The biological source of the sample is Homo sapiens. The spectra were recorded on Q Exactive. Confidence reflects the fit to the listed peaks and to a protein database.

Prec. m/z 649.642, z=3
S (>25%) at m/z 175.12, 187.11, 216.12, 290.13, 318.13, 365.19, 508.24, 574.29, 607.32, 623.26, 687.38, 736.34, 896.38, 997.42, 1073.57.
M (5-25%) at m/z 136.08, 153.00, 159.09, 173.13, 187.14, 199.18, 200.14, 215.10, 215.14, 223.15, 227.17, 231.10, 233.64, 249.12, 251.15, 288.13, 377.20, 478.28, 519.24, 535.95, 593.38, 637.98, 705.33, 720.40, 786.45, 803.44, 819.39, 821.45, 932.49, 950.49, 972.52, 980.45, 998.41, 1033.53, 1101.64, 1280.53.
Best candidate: NLHLELTETC[Carbamidomethyl]LDMMAR (high, 99%)
Modifications: carbamidomethylation on C10
Molecular formula: C80H135N23O27S3
Monoisotopic mass: 1945.9060 Da
Matched intensity: 50%
Backbone bonds with an ion: 12 of 15
Protein match: Tuberin (TSC2, P49815)
Organism: Homo sapiens
Order taken from the database: N1-H3, M14-A15
What each peak is:
175.12  y1
187.14  internal LT-CO
200.14  a2
215.14  internal LT
223.15  internal LH-CO
231.10  internal TE
251.15  internal LH
365.19  b3
377.20  y3
478.28  b4
508.24  y4
607.32  b5
623.26  y5
720.40  b6
736.34  y6
803.44  b7-H2O
821.45  b7
896.38  y7
932.49  b8-H2O
950.49  b8
997.42  y8
998.41  y8 iso1
1033.53  b9-H2O